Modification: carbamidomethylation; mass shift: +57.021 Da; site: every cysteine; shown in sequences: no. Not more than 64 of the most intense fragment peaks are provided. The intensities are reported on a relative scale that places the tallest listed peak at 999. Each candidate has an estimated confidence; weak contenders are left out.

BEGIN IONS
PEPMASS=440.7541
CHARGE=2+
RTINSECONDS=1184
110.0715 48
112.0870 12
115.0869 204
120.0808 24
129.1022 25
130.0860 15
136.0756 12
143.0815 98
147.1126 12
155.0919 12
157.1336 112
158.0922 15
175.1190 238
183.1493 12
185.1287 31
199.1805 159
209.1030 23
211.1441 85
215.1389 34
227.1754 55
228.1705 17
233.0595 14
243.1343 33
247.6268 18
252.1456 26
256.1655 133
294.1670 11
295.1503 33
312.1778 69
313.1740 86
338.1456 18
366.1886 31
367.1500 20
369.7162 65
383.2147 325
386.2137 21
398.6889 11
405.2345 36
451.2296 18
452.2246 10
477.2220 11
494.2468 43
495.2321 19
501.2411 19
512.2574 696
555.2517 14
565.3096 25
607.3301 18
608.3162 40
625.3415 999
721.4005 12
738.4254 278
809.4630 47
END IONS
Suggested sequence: AAILEAHR - 0.99
Modified residues: none | Error: +1.1 ppm | Bonds covered: 7 of 7 | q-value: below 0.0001 | Measured neutral mass: 879.494 Da | Residues the ladder does not order: none
Fragment assignments:
110.0715 immonium H
112.0870 immonium R-17
115.0869 a2
143.0815 b2
157.1336 internal-AI-28
158.0922 y1-17
175.1190 y1
185.1287 internal-AI
199.1805 internal-IL-28
209.1030 internal-AH
215.1389 internal-LE-28
227.1754 internal-IL
228.1705 a3
243.1343 internal-LE
247.6268 y4-18^2
256.1655 b3
294.1670 y2-18
295.1503 y2-17
312.1778 y2
313.1740 y5^2
338.1456 internal-EAH
366.1886 y3-17
369.7162 y6^2
383.2147 y3
405.2345 y7^2
451.2296 internal-LEAH
494.2468 y4-18
495.2321 y4-17
512.2574 y4
607.3301 y5-18
608.3162 y5-17
625.3415 y5
721.4005 y6-17
738.4254 y6
809.4630 y7

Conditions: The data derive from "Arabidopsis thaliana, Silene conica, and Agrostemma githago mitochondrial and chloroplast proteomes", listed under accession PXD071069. Sample conditions: organism: Arabidopsis thaliana; strain: Col-0; material: purified chloroplasts from rosette leaves; time: about 9 weeks after sowing; medium: potting mix, short day (10 h light); extract: PreOmics iST lysis, S-trap tryptic digest. The protease used was trypsin. Spectra were recorded on Q Exactive HF using HCD fragmentation.